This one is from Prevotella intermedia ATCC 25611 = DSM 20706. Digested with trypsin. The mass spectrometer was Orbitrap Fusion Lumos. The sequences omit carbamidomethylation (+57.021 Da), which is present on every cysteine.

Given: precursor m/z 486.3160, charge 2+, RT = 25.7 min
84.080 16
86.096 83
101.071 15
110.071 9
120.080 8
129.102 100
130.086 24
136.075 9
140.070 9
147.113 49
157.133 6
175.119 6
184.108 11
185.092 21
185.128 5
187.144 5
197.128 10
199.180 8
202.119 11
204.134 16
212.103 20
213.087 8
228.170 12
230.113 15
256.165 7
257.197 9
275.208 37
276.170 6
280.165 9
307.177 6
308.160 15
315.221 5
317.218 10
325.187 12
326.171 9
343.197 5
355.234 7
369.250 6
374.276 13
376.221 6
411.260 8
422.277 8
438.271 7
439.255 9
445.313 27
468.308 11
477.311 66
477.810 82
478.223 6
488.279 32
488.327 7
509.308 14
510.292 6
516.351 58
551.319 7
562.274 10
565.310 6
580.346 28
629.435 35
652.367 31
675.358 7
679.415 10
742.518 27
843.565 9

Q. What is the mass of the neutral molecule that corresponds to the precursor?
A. In daltons, 970.617, from (m/z − 1.00728) × 2.

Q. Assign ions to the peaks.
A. 147.113 is y1, 275.208 is y2, 374.276 is y3, 445.313 is y4, 516.351 is y5, 629.435 is y6, 315.221 is y6 2+, 742.518 is y7, 843.565 is y8, 230.113 is b2, 343.197 is b3, 129.102 is y1-H2O, 130.086 is y1-NH3, 257.197 is y2-H2O, 212.103 is b2-H2O, 213.087 is b2-NH3, 325.187 is b3-H2O, 326.171 is b3-NH3, 438.271 is b4-H2O, 439.255 is b4-NH3, 509.308 is b5-H2O, 510.292 is b5-NH3, 580.346 is b6-H2O, 679.415 is b7-H2O, 101.071 is a1, 202.119 is a2, 477.311 is prec-H2O 2+, 157.133 is int(LA-CO), 185.128 is int(LA), 228.170 is int(VK), 256.165 is int(LAA), 355.234 is int(LAAV), 369.250 is int(LLAA), 84.080 is immonium K-NH3, 86.096 is immonium L/I

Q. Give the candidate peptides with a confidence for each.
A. QTLLAAVKK
P(correct): 99%
Other candidates: -

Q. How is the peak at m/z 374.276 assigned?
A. At m/z 374.276: y3, corresponding to the last 3 residues (VKK), charge 1+.

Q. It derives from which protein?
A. Uncharacterized protein (PIOMA14_I_0061, A0A0S3UGH3), residues 107 to 115; number of other genes with the same peptide: 11.

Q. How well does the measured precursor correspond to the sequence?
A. Referenced to the computed m/z of 486.3160, the error is -0.1 ppm.

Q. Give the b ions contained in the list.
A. b2 and b3.